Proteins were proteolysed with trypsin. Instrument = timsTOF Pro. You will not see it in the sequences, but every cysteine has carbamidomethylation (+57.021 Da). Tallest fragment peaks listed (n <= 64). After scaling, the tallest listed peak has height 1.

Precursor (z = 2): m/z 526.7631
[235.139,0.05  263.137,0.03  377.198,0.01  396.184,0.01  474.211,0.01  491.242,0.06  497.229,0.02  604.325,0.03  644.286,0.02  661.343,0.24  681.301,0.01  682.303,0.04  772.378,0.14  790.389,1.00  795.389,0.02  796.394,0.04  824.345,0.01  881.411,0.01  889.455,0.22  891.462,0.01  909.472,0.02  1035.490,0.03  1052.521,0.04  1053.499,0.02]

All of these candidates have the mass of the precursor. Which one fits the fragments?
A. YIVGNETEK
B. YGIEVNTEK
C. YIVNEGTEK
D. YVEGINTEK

D

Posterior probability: 99%
Peak labels: 377.198 = y3+ +TEK; 491.242 = y4+ +N; 604.325 = y5+ +I; 661.343 = y6+ +G; 790.389 = y7+ +E; 889.455 = y8+ +V; 263.137 = b2+ +YV; 474.211 = y4-NH3+; 772.378 = y7-H2O+; 235.139 = a2+; 1052.521 = precursor+